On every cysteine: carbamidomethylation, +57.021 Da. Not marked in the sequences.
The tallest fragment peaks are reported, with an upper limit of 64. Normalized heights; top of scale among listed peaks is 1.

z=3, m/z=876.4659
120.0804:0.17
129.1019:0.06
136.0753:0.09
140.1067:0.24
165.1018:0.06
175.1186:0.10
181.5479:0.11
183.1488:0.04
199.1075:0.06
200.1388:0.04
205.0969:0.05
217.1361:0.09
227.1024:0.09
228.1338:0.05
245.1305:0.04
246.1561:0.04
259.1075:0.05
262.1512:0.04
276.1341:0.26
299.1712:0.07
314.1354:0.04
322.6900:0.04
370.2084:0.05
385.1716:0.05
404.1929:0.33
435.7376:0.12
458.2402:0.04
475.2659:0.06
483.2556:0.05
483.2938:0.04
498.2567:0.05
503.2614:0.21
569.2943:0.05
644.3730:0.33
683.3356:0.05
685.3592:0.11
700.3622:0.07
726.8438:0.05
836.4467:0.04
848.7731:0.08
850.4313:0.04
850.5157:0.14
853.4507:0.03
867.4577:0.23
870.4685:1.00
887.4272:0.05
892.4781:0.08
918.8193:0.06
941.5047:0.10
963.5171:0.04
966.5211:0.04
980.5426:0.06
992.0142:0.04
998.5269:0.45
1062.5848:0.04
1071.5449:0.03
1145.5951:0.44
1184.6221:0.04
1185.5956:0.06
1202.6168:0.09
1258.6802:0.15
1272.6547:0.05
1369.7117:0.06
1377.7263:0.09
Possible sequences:
1. FQQVPTDALANK(prop)LFGAPEPSTIAR | good
Modified residues: propionylation on K12
Formula: C119H187N31O36
Theoretical neutral mass: 2626.3755 Da
Share of listed intensity explained: 69%
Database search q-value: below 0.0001
From protein: La-related protein 1 (LARP1, Q6PKG0)
Position in protein: 742-765
Protein's organism: Homo sapiens
Measured neutral mass: 2626.376 Da
Residues the ladder does not order: F1-Q2, P5-A8, L9-A10, P17-E18, P19-I22
Ions assigned: {"y(8)": 870.4685, "y(10)": 998.5269, "y(11)": 1145.5951, "y(6)": 644.3730, "b(3)": 404.1929, "b(2)": 276.1341, "b(4)": 503.2614, "immonium F": 120.0804, "y(12)": 1258.6802, "y(8)(2+)": 435.7376, "b(12)(2+)": 685.3592, "y(9)": 941.5047, "y(1)": 175.1186, "int(PE)": 227.1024, "int(NK(prop))": 299.1712, "b(11)": 1185.5956, "b(12)": 1369.7117, "a(4)": 475.2659, "int(PT)": 199.1075, "int(PTDALA)": 569.2943, "int(PTDAL)": 498.2567, "int(ANK(prop))": 370.2084, "b(2)-NH3": 259.1075, "int(PTDA)": 385.1716, "int(FG)": 205.0969, "b(8)": 887.4272, "int(QV)": 228.1338, "y(6)(2+)": 322.6900, "int(QV-CO)": 200.1388, "int(PTD)": 314.1354, "y(2)": 246.1561, "int(LANK(prop))": 483.2938, "b(10)": 1071.5449}

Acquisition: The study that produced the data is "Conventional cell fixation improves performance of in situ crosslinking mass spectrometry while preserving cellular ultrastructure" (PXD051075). The study's record names Escherichia coli and Homo sapiens. Experimental condition: strain: A549; material: cells; treatment: no fixation; dose: 1 mM labeling reagent; time: 30 min labeling; medium: Ham's F-12K with 10% FBS. The digestion used trypsin. These are HCD spectra acquired on Orbitrap Eclipse.